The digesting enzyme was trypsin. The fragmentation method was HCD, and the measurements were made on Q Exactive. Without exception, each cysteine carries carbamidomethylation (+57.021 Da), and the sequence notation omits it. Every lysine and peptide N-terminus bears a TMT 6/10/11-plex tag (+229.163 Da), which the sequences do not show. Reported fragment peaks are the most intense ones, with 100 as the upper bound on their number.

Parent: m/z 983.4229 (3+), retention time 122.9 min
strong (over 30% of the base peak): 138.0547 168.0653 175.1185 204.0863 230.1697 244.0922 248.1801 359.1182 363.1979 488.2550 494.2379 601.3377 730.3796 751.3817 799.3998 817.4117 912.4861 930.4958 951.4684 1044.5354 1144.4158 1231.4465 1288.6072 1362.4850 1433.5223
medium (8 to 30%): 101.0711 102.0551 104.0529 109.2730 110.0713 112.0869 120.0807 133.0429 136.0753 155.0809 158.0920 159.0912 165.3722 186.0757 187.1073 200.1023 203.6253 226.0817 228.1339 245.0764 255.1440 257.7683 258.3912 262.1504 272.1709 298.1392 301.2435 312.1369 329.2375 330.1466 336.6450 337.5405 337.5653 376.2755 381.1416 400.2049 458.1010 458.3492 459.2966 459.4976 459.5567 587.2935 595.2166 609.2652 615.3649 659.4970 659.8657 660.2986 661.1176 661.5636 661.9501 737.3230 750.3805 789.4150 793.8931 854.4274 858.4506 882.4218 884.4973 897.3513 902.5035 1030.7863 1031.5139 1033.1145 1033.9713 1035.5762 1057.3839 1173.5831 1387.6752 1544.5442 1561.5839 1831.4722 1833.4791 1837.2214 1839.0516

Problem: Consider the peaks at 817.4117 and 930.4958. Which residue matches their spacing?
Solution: With a residue mass of 113.0841, leucine or isoleucine (L/I) matches the gap of 113.0841.

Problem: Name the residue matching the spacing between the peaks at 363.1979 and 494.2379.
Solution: The residue matching the gap of 131.0400 is methionine (M), residue mass 131.0405.

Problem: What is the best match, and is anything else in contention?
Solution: EELESINEDVQAMSSCCQDMTSR
Reliability: 99%

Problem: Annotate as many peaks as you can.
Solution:
175.1185 y1
262.1504 y2
363.1979 y3
494.2379 y4
609.2652 y5
737.3230 y6
897.3513 y7
1057.3839 y8
1144.4158 y9
1231.4465 y10
1362.4850 y11
1433.5223 y12
1561.5839 y13
488.2550 b2
601.3377 b3
730.3796 b4
817.4117 b5
930.4958 b6
1044.5354 b7
1173.5831 b8
1288.6072 b9
1387.6752 b10
158.0920 y1-NH3
1544.5442 y13-NH3
799.3998 b5-H2O
912.4861 b6-H2O
789.4150 a5
902.5035 a6
200.1023 int QA
226.0817 int NE-H2O
228.1339 int IN
244.0922 int NE
245.0764 int ED
359.1182 int NED
101.0711 Imm-Q
102.0551 Imm-E
104.0529 Imm-M
112.0869 Imm-R-NH3
133.0429 Imm-C(cam)
230.1697 intact tag

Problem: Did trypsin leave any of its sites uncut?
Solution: The peptide contains none.

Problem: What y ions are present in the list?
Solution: y1, y2, y3, y4, y5, y6, y7, y8, y9, y10, y11, y12 and y13.

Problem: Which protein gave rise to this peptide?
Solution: Conserved oligomeric Golgi complex subunit 6 (Cog6, Q8R3I3), residues 99 to 121.